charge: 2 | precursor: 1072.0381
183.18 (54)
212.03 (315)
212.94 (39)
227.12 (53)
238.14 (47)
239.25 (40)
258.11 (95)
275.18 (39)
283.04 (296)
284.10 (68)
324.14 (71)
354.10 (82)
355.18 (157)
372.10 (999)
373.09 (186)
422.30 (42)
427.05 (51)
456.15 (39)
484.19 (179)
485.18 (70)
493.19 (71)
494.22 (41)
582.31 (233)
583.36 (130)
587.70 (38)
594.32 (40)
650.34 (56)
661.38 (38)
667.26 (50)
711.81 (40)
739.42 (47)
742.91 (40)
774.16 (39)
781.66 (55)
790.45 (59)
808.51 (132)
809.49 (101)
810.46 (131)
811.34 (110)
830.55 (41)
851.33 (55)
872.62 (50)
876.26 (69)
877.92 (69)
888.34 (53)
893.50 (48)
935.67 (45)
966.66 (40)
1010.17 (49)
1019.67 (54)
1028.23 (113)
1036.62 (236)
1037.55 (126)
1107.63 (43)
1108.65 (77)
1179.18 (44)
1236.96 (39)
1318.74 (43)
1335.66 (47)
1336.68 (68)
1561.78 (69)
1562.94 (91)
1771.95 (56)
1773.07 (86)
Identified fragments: 275.18 is y3 +NAA, 372.10 is y4 +P, 582.31 is y6 +PL, 808.51 is y8 +PE, 1107.63 is y11 +PTT, 1562.94 is y16, 258.11 is b2 +RT, 355.18 is b3 +P, 484.19 is b4 +E, 739.42 is b7 +PGT, 810.46 is b8 +A, 1036.62 is b10 +PE, 1335.66 is b13 +PTT, 1561.78 is b15 +PE, 1771.95 is b17 +PL, 354.10 is y4-H2O, 790.45 is y8-H2O, 1318.74 is b13-NH3, 456.15 is a4, 373.09 is y4 13C, 1037.55 is b10 13C
First choice: RTPEPGTAPEPTTPEPLPNAA (prob. 99%)
Mods: none
Chemical formula: C93H147N25O33
Calculated monoisotopic mass: 2142.0593 Da
Error: +1.1 ppm
Matched intensity: 51%
Source protein: Acetyl-coenzyme A carboxylase carboxyl transferase subunit beta (accD, A9VWE8)
Location: 287-307
Protein's organism: Methylorubrum extorquens
Residues the ladder does not order: R1-T2, G6-T7, P9-E10, P11-T13, P14-E15, P16-L17, N19-A21

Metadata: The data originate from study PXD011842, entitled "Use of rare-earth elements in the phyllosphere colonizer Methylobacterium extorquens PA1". Sample origin: Methylorubrum extorquens PA1. Conditions of this sample: strain: PA1; material: bacterial cells; setting: in planta (Arabidopsis thaliana phyllosphere). Digestion was done with trypsin. Tandem mass spectra were obtained on Orbitrap Fusion by means of HCD fragmentation. Fragments were measured at unit resolution, so match them within 0.5 m/z.